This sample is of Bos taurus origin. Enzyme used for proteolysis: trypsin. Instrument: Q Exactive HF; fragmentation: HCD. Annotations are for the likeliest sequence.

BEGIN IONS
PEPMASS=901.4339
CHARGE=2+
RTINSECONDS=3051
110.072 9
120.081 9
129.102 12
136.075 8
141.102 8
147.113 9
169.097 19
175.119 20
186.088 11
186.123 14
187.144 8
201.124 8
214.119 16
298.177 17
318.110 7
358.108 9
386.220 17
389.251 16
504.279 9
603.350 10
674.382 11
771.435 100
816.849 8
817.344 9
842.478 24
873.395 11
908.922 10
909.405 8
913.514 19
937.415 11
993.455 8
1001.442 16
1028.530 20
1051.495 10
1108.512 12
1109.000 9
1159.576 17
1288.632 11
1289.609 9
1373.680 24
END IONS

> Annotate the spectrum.
175.119  y1
389.251  y3
504.279  y4
603.350  y5
674.382  y6
771.435  y7
842.478  y8
913.514  y9
1028.530  y10
186.088  b2
141.102  int AP-CO
169.097  int AP
186.123  int VN-CO
214.119  int VN

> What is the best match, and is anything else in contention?
GQVNVEM[Oxidation]DAAPAVDLTR
Assignment confidence: 99%
Next best: n/a